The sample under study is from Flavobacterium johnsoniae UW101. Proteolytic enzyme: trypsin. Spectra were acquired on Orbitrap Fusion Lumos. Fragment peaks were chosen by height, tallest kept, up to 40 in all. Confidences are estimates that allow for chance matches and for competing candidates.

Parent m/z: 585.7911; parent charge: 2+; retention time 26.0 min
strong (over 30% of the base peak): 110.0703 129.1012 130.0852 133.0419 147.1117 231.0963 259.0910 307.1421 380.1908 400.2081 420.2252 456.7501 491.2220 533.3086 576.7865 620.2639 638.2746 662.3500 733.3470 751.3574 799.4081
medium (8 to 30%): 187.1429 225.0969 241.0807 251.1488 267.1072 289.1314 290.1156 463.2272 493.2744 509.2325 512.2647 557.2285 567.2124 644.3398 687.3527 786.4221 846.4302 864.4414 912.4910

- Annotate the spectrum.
  147.1117 [y1 +K] | 307.1421 [y2 +C[Carbamidomethyl]] | 420.2252 [y3 +L] | 533.3086 [y4 +I] | 662.3500 [y5 +E] | 799.4081 [y6 +H] | 400.2081 [y6^2+] | 912.4910 [y7 +L] | 456.7501 [y7^2+] | 259.0910 [b2 +EE] | 509.2325 [b4 +LH] | 638.2746 [b5 +E] | 751.3574 [b6 +I] | 864.4414 [b7 +L] | 129.1012 [y1-H2O] | 130.0852 [y1-NH3] | 289.1314 [y2-H2O] | 290.1156 [y2-NH3] | 644.3398 [y5-H2O] | 512.2647 [y8-H2O^2+] | 241.0807 [b2-H2O] | 491.2220 [b4-H2O] | 620.2639 [b5-H2O] | 733.3470 [b6-H2O] | 846.4302 [b7-H2O] | 231.0963 [a2] | 576.7865 [precursor-H2O^2+] | 251.1488 [internal-LH] | 267.1072 [internal-HE] | 380.1908 [internal-ELH] | 493.2744 [internal-LHEI] | 110.0703 [immonium H] | 133.0419 [immonium C(cam)]

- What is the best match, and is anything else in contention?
  EELHEILC[Carbamidomethyl]K
Conf.: near certain, 99%

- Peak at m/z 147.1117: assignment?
  That peak, m/z 147.1117, is y1: the last residue (K), charge 1+.

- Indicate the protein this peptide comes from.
  Acyl-protein synthetase LuxE domain-containing protein (Fjoh_0548, A5FMH9), residues 215 to 223.

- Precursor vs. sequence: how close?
  Theoretical m/z 585.7948; mass error -6.3 ppm.

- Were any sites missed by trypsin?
  Zero.